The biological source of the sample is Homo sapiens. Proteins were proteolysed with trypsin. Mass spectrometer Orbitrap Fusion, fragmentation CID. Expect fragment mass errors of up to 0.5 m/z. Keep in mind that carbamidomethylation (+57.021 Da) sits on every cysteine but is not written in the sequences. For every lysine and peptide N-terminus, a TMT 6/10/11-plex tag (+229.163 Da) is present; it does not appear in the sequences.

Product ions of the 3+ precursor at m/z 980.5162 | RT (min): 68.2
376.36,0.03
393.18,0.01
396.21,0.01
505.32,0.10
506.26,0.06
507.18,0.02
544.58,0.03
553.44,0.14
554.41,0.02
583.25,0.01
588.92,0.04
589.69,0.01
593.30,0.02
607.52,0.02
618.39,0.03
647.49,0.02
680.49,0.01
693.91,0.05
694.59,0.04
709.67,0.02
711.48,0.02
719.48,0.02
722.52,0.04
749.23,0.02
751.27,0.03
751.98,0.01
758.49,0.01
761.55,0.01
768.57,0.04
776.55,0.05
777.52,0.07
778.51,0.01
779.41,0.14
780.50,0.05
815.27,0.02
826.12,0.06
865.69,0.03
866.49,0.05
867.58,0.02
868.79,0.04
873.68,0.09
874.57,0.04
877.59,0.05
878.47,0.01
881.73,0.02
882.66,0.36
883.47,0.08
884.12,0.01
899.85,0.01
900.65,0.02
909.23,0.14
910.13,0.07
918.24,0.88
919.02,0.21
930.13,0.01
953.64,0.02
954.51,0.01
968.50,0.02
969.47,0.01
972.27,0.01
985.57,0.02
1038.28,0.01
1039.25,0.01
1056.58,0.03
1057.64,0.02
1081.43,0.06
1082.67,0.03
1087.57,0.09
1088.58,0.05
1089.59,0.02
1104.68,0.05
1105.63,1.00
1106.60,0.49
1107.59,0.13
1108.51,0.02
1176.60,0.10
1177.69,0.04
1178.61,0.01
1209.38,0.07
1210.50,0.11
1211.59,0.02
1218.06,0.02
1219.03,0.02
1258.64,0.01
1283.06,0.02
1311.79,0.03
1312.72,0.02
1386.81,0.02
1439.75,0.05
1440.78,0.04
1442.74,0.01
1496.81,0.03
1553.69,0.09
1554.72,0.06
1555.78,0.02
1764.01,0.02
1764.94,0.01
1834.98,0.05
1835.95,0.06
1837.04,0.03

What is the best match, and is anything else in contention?
* YLSSVSSQETQGGPLAPMTGTIEK, probability 99%

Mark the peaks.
[(376.36, "y1"), (505.32, "y2"), (618.39, "y3"), (776.55, "y5"), (877.59, "y6"), (1105.63, "y8"), (553.44, "y8(2+)"), (1176.60, "y9"), (588.92, "y9(2+)"), (1386.81, "y11"), (693.91, "y11(2+)"), (722.52, "y12(2+)"), (865.69, "y15(2+)"), (593.30, "b3"), (779.41, "b5"), (866.49, "b6"), (1081.43, "b8"), (1210.50, "b9"), (1439.75, "b11"), (1496.81, "b12"), (1553.69, "b13"), (777.52, "b13(2+)"), (882.66, "b15(2+)"), (1834.98, "b16"), (918.24, "b16(2+)"), (1087.57, "y8-H2O"), (873.68, "b15-H2O(2+)"), (909.23, "b16-H2O(2+)"), (780.50, "b5 isotope"), (867.58, "b6 isotope"), (878.47, "y6 isotope"), (1106.60, "y8 isotope"), (1177.69, "y9 isotope"), (1211.59, "b9 isotope"), (1440.78, "b11 isotope"), (1554.72, "b13 isotope"), (1835.95, "b16 isotope")]